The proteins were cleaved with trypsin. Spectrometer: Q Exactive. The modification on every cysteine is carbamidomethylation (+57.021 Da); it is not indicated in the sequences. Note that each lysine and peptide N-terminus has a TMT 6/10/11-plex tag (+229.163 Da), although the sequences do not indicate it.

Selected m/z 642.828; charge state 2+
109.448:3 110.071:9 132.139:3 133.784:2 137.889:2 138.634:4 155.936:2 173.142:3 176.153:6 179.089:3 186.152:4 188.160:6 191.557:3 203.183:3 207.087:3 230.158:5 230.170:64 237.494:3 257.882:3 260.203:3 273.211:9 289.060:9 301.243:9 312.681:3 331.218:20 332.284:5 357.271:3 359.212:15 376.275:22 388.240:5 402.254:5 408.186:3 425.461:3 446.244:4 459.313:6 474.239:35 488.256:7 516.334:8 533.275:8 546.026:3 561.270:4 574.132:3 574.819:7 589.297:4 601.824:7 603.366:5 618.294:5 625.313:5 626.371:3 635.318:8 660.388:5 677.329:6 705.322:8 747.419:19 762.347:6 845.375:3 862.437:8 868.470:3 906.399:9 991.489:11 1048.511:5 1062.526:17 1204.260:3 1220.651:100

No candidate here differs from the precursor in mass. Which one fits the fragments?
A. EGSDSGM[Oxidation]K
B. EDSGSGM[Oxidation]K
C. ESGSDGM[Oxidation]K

B = EDSGSGM[Oxidation]K. The number of matched b and y ions is 5 for A, 7 for B and 5 for C.

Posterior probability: 0.99
Interpreted peaks: {"cleaved tag": 230.170, "a1+": 331.218, "b1+": 359.212, "y1+": 376.275, "a2+": 446.244, "y2-CH4SO+": 459.313, "b2+": 474.239, "y3-CH4SO+": 516.334, "a3+": 533.275, "b3+": 561.270, "y4-CH4SO+": 603.366, "b4+": 618.294, "y5-CH4SO+": 660.388, "a5+": 677.329, "b5+": 705.322, "y6-CH4SO+": 747.419, "b6+": 762.347}